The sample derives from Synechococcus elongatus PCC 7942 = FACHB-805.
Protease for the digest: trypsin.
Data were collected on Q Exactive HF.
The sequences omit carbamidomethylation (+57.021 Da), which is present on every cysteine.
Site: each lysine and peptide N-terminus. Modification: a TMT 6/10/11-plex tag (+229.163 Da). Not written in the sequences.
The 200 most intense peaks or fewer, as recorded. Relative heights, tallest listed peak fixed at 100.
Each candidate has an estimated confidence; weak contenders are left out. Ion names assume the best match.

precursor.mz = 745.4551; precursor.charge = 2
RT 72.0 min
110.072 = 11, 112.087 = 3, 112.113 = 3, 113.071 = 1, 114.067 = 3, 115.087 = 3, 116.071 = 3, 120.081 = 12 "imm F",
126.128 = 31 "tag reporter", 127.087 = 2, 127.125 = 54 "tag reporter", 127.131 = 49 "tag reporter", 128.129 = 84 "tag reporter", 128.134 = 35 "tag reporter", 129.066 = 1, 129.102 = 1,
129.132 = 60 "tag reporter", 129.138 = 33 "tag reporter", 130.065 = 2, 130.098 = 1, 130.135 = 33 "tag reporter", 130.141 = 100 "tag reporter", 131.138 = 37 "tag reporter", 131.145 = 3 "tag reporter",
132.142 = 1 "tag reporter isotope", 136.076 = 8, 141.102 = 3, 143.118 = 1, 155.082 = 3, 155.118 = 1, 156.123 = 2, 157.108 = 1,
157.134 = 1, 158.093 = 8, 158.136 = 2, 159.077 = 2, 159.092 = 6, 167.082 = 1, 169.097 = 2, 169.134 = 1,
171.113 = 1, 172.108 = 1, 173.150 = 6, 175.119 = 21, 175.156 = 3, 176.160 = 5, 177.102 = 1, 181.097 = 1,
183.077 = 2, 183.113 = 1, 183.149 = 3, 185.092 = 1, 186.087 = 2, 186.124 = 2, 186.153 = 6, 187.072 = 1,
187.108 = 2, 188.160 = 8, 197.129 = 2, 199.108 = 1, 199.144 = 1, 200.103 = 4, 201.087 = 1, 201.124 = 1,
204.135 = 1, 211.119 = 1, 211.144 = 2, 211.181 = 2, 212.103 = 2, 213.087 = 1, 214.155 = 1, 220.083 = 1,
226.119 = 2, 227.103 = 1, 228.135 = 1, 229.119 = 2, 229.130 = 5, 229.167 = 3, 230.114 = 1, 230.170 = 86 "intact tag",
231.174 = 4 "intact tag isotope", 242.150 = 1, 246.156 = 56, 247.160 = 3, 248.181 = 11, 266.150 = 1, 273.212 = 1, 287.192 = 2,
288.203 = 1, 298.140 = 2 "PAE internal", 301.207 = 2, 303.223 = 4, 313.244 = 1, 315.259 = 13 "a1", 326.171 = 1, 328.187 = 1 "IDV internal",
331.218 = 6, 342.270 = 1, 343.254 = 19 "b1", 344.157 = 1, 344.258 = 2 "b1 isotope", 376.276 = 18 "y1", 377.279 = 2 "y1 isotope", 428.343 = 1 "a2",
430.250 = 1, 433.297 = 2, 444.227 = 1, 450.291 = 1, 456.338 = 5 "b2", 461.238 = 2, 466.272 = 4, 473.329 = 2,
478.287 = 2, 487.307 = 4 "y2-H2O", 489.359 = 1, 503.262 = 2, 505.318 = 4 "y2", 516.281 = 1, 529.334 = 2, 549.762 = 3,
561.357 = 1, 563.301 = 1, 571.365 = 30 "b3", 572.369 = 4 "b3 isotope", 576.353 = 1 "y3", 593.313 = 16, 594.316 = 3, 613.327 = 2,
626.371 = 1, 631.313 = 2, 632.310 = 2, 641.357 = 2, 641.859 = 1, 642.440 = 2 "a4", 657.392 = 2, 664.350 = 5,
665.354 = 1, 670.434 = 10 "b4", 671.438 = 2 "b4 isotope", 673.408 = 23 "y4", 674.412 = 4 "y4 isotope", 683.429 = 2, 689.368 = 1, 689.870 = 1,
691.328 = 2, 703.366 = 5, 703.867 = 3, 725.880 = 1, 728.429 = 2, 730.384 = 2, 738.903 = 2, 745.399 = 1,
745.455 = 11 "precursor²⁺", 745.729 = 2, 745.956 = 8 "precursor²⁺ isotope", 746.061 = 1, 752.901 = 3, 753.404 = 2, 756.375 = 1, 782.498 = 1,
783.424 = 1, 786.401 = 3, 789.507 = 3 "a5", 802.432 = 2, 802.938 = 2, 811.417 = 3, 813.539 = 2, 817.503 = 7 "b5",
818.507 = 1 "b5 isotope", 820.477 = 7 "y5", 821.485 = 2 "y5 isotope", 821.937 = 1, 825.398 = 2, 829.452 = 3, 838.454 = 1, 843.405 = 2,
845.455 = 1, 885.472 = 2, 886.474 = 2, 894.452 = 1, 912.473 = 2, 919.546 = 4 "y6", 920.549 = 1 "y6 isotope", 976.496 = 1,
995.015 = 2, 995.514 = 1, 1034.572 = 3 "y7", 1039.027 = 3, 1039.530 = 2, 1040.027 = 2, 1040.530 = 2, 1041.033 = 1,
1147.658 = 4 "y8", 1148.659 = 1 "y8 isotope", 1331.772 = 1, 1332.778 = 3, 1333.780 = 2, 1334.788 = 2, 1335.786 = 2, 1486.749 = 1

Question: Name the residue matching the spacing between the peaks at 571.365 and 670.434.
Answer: That is a gap of 99.069, so it matches valine (V) (residue mass 99.068).

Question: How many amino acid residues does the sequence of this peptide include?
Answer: 9 residues long.

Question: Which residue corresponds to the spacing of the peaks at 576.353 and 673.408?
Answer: The separation is 97.055, consistent with proline (P) at residue mass 97.053.

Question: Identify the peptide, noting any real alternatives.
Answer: IIDVFPAEK (prob. 99%)

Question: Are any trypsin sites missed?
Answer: Missed sites: 0.

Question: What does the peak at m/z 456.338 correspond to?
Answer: m/z 456.338 is labelled b2, which refers to the first 2 residues (II), charge 1+.

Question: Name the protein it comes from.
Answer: Twitching motility protein (Synpcc7942_2070, Q31LG9), residues 242 to 250 (other genes whose proteins hold it: 1).

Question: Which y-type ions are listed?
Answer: y1, y2, y3, y4, y5, y6, y7 and y8.